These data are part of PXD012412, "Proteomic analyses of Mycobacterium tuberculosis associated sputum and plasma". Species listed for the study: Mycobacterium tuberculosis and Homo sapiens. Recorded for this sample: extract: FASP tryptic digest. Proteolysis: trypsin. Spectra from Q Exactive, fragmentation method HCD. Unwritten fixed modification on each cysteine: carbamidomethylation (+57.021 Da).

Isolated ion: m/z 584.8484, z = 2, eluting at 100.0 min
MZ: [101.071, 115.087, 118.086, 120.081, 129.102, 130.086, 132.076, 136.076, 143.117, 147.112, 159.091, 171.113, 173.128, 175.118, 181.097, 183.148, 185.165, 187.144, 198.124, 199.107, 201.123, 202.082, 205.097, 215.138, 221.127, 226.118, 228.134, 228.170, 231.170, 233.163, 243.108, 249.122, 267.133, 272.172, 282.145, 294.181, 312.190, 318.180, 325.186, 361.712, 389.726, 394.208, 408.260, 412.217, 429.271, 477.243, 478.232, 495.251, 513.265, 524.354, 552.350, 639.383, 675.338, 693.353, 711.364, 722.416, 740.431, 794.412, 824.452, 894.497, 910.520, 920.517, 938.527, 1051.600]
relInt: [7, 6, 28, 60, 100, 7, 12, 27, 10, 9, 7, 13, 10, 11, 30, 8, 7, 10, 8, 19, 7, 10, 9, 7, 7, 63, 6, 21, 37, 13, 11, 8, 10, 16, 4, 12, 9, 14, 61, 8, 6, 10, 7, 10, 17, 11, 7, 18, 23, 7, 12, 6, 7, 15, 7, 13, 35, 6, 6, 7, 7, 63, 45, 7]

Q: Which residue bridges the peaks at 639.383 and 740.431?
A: Observed 101.048, residue mass 101.048, matched to threonine (T).

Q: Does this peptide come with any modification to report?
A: No, none.

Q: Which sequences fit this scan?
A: KVPQVSTPTLV (prob. 99%)

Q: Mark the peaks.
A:
| m/z | ion |
|---|---|
| 920.517 | b9-H2O |
| 325.186 | internal VPQ |
| 938.527 | b9 |
| 231.170 | y2 |
| 740.431 | b7 |
| 118.086 | y1 |
| 513.265 | internal PQVST |
| 228.170 | b2 |
| 429.271 | y4 |
| 722.416 | b7-H2O |
| 552.350 | b5 |
| 294.181 | internal PTL-H2O |
| 412.217 | internal PQVS |
| 312.190 | internal PTL |
| 361.712 | b7-H2O++ |
| 101.071 | imm Q |
| 524.354 | a5 |
| 639.383 | b6 |

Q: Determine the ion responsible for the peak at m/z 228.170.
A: The peak at m/z 228.170 is b2: the first 2 residues (KV), charge 1+.

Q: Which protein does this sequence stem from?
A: Albumin (ALB, P02768, Homo sapiens), residues 438 to 448; the same sequence is also encoded elsewhere (other genes: 1).

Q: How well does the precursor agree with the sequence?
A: From the calculated m/z, 584.8504, an error of -3.5 ppm follows.